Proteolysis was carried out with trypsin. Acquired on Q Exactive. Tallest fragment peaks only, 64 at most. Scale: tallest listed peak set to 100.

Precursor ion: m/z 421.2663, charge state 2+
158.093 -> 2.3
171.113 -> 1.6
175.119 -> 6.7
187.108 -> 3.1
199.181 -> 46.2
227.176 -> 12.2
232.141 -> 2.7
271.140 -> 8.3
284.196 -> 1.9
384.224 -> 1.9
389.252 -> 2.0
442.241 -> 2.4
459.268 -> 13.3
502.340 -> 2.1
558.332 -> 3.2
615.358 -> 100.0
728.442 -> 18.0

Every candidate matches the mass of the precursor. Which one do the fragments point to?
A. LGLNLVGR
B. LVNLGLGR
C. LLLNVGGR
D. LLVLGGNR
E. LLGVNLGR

It's E: LLGVNLGR.

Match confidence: 99%
Assigned peaks:
y1-17 158.093
int LG 171.113
y1 175.119
a2 199.181
b2 227.176
y2 232.141
int GVN 271.140
b3 284.196
int LGVN 384.224
y4-17 442.241
y4 459.268
y5 558.332
y6 615.358
y7 728.442